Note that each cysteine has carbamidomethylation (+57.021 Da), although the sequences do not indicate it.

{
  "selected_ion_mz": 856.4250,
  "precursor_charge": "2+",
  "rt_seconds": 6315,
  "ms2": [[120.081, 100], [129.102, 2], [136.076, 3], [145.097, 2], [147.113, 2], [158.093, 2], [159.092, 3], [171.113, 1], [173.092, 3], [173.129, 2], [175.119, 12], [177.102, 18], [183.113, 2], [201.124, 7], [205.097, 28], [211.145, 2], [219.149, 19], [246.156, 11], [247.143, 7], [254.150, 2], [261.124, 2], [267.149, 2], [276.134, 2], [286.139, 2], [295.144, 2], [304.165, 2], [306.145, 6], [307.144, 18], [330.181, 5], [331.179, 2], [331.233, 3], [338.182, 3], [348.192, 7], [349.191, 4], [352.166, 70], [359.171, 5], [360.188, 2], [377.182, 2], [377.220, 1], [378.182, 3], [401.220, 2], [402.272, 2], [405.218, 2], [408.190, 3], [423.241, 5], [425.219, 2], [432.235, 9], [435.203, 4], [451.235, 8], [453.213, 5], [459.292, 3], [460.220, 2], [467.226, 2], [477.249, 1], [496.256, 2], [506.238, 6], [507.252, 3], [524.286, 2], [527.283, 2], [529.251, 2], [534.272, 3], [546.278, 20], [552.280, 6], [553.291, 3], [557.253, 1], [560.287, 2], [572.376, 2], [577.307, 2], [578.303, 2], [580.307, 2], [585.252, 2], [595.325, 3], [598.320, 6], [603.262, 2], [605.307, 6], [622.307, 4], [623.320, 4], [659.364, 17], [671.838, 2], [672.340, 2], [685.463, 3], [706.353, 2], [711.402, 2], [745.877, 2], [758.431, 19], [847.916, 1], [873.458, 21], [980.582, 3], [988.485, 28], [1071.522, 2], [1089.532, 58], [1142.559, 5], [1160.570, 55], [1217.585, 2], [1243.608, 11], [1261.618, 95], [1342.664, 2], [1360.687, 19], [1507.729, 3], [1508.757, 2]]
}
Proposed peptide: GFFVTATDDVINWAR [99%]
Modifications: none | Chemical formula: C79H114N20O23 | Precursor mass error: -0.7 ppm | Bonds covered: 13 of 14 | Order taken from the database: G1-F2
Explained peaks: {"imm. F": 120.081, "internal TA-CO": 145.097, "y1-NH3": 158.093, "imm. W": 159.092, "internal TA": 173.092, "internal VT-CO": 173.129, "y1": 175.119, "a2": 177.102, "internal VT-H2O": 183.113, "internal VT": 201.124, "b2": 205.097, "internal FV-CO": 219.149, "y2": 246.156, "internal FV": 247.143, "internal FF-CO": 267.149, "internal FF": 295.144, "internal FVT-H2O": 330.181, "internal FVT": 348.192, "b3": 352.166, "a4": 423.241, "y3": 432.235, "b4": 451.235, "a5": 524.286, "y4-NH3": 529.251, "b5-H2O": 534.272, "y4": 546.278, "b5": 552.280, "a6": 595.325, "b6-H2O": 605.307, "y11-H2O^2": 622.307, "b6": 623.320, "y5": 659.364, "y12-H2O^2": 671.838, "y12-NH3^2": 672.340, "b7-H2O": 706.353, "y6": 758.431, "parent-NH3^2": 847.916, "y7": 873.458, "y8": 988.485, "y9-H2O": 1071.522, "y9": 1089.532, "y10-H2O": 1142.559, "y10": 1160.570, "y11-H2O": 1243.608, "y11": 1261.618, "y12-H2O": 1342.664, "y12": 1360.687}

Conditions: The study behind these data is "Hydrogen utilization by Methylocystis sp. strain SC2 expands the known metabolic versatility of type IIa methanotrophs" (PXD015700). The biological source of the sample is Methylocystis hydrogenophila. Sample details: strain: SC2; material: cells. Proteins were cut into peptides with trypsin. MS used: Q Exactive.